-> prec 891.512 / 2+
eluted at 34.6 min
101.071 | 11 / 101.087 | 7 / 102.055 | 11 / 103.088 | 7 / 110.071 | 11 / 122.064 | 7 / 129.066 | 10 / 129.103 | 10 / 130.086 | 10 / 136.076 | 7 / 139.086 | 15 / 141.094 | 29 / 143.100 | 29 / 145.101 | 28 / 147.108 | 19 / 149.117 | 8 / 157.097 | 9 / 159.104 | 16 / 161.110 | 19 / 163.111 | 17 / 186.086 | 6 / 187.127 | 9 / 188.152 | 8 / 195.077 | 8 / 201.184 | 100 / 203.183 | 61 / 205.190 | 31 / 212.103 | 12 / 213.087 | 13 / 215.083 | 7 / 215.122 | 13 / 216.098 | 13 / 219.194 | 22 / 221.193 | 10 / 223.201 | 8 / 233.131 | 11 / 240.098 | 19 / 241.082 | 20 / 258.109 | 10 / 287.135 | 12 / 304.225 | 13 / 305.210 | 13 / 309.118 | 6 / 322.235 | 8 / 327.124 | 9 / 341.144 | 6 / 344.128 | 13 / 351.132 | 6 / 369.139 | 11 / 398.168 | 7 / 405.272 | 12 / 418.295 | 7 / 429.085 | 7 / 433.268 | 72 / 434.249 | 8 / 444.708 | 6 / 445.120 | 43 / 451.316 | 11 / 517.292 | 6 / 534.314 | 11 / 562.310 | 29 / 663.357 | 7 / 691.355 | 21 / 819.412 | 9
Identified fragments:
  451.316 y1
  433.268 b1
  562.310 b2
  691.355 b3
  819.412 b4
  405.272 a1
  534.314 a2
  663.357 a3
  101.071 imm. Q
  102.055 imm. E
  305.210 intact tag
Proposed sequence: [+304.2054]-QEEQTNALLK[+304.2054]
Confidence in the match: 80%
Other candidates: [+304.2054]-QEQEEARRK[+304.2054] (15%)

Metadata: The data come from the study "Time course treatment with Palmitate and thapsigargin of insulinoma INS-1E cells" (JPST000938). Species: Rattus rattus. Recorded for this sample: material: INS-1E insulinoma cells; strain: INS-1E. The peptides result from digestion with trypsin. Run on LTQ Orbitrap Velos, fragmented with HCD.